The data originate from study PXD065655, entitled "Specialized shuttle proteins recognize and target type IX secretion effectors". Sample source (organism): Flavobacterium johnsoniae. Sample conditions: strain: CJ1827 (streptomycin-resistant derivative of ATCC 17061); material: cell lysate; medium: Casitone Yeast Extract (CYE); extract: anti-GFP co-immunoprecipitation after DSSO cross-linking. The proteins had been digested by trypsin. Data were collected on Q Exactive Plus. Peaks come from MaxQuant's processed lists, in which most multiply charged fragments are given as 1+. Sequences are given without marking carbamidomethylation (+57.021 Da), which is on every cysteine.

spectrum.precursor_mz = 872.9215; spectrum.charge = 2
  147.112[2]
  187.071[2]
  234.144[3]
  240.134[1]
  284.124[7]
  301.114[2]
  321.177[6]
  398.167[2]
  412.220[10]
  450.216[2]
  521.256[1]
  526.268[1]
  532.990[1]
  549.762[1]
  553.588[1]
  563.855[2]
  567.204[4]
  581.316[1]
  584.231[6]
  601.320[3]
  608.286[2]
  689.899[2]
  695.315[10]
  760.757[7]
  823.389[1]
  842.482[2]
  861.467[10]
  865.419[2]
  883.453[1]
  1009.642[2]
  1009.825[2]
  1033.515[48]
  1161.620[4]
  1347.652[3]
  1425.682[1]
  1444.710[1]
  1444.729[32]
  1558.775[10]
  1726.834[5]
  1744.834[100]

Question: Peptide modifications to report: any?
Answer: None to report.

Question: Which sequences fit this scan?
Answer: GENPGEKPAAVSSAESSK [almost certain]

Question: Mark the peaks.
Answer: 147.112 y(1), 187.071 b(2), 234.144 y(2), 240.134 internal PAA, 284.124 internal PGE, 301.114 b(3), 321.177 y(3), 398.167 b(4), 412.220 internal PGEK, 450.216 y(4), 521.256 y(5), 567.204 b(6)-NH3, 581.316 y(12)^2, 584.231 b(6), 608.286 y(6), 695.315 y(7), 865.419 y(9), 1033.515 y(11), 1161.620 y(12), 1444.729 y(15), 1558.775 y(16), 1744.834 p

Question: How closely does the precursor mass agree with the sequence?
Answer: The calculated m/z equals 872.9210; accordingly, the error equals +0.5 ppm.

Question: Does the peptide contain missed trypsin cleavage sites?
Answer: Missed sites: 0.

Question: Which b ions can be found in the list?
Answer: b2, b3, b4 and b6.

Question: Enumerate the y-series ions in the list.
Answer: y1, y2, y3, y4, y5, y6, y7, y9, y11, y12, y15 and y16.